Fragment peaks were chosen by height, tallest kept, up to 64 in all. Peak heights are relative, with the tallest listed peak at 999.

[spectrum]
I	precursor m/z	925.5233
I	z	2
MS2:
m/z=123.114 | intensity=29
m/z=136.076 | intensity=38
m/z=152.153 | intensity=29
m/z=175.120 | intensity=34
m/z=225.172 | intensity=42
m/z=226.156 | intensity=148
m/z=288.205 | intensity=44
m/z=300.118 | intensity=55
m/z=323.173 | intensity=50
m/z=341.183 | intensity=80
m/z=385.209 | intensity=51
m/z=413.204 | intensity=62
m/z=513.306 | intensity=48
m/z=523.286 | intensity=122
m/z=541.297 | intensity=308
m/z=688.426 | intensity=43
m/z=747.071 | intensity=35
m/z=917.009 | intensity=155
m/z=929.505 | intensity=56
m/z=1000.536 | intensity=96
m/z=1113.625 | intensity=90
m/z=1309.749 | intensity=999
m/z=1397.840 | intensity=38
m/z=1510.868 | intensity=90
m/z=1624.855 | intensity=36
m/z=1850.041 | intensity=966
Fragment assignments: y12 1309.749, prec 1850.041, b5 541.297, prec-NH3++ 917.009, b2 226.156, b5-H2O 523.286, y9 1000.536, y10 1113.625, b3 341.183, int. PDSL 413.204, y8 929.505, int. PDS 300.118, int. AELA 385.209, b3-H2O 323.173, a5 513.306, y2 288.205, y1 175.120
Top hit: KPDSLPVLAELAAQEIR - 0.98
Elemental formula: C82H140N22O26
Calculated monoisotopic mass: 1849.0309 Da
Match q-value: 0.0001
Protein match: Repressor Rok (rok, O34857)
Organism: Bacillus subtilis

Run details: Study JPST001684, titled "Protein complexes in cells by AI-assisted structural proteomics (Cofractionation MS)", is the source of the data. The specimen is from Bacillus subtilis subsp. subtilis str. 168. Sample conditions: strain: 168. Protease used: trypsin. Instrument used: Q Exactive.